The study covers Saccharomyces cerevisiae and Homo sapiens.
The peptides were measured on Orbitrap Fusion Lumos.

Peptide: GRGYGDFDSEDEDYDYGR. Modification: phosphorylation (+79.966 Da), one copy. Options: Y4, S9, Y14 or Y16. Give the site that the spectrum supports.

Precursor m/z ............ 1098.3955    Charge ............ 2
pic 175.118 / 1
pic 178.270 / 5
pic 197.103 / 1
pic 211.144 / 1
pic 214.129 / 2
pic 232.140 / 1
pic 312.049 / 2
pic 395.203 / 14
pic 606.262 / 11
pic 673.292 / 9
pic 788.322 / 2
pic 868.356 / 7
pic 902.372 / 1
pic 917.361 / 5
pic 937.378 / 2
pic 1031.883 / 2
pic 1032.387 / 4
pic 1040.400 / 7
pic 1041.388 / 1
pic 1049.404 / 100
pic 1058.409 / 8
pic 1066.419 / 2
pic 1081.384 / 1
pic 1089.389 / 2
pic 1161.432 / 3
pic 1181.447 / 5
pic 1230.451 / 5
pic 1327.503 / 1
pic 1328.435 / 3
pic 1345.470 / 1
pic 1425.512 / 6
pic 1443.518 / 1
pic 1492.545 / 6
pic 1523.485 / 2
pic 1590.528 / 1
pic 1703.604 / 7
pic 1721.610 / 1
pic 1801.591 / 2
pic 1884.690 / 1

The site is S9, and the peptide is written GRGYGDFDS[Phospho]EDEDYDYGR. A modification at S9 accounts for b6+ at 606.262, b8+ at 868.356 and y10+ at 1328.435, whereas one at Y4 does not. When tested against y5+ at 673.292, y7+ at 917.361 and y8+ at 1032.387, the placement at S9 holds and the placement at Y14 does not. y3+ at 395.203, y5+ at 673.292 and y7+ at 917.361 can be matched with the modification on S9, but not with it on Y16.

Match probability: 99%
Peak assignments: y1+ (175.118); y2+ (232.140); y3+ (395.203); y5+ (673.292); y6+ (788.322); y7+ (917.361); y8+ (1032.387); y9+ (1161.432); y10+ (1328.435); y12+ (1590.528); b2+ (214.129); b6+ (606.262); b8+ (868.356); b13+ (1523.485); b15+ (1801.591); y10-H3PO4+ (1230.451); y11-H3PO4+ (1345.470); y12-H3PO4+ (1492.545); y16-H3PO4+ (1884.690); b2-NH3+ (197.103); b9-H3PO4+ (937.378); b10-H3PO4+ (1066.419); b11-H3PO4+ (1181.447); b13-H3PO4+ (1425.512); b15-H3PO4+ (1703.604); p-H3PO4++ (1049.404); p-H2O++ (1089.389)